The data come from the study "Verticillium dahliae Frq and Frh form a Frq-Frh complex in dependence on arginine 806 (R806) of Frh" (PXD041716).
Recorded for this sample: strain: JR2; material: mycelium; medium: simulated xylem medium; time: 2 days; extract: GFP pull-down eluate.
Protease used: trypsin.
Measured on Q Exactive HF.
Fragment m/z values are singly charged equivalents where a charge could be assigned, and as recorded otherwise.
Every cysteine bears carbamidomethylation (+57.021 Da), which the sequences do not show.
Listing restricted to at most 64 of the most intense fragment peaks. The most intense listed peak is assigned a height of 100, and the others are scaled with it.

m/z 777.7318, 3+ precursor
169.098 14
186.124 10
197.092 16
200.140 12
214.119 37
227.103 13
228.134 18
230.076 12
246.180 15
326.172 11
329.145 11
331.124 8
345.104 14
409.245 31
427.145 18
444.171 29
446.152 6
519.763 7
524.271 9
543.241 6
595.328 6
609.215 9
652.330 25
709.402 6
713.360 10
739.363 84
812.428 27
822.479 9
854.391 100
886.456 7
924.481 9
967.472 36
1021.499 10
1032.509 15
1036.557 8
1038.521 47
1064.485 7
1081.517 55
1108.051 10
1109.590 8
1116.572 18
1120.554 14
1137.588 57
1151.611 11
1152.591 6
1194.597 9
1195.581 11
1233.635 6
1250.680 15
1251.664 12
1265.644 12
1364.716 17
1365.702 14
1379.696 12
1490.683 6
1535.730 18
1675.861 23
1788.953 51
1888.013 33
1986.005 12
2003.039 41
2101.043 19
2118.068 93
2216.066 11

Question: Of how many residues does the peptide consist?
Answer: 21 amino acid residues.

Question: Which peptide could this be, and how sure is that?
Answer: VNDDVLRPEVLNLDSGADYVK [very strong, 99%]

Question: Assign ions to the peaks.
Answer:
246.18,y2
409.25,y3
524.27,y4
652.33,y6
739.36,y7
854.39,y8
967.47,y9
1081.52,y10
1194.60,y11
1675.86,y15
1788.95,y16
1888.01,y17
2003.04,y18
2118.07,y19
1116.57,y20^2+
214.12,b2
329.15,b3
444.17,b4
543.24,b5
812.43,b7
1038.52,b9
519.76,b9^2+
1137.59,b10
1250.68,b11
1364.72,b12
1064.49,y10-NH3
886.46,y16-NH3^2+
1986.01,y18-NH3
2101.04,y19-NH3
1108.05,y20-NH3^2+
197.09,b2-NH3
427.15,b4-NH3
1021.50,b9-NH3
1120.55,b10-NH3
1233.64,b11-NH3
186.12,a2
1109.59,a10
200.14,internal-LN-CO
227.10,internal-PE
228.13,internal-LN
230.08,internal-ND
326.17,internal-PEV
331.12,internal-DSGA
345.10,internal-NDD

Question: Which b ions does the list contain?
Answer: b2, b3, b4, b5, b7, b9, b10, b11 and b12.

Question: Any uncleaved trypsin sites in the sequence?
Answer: It has none.

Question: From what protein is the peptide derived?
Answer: Phosphoacetylglucosamine mutase (BJF96_g8476, A0AA45AIW7), residues 239 to 259; number of other genes with the same peptide: 1.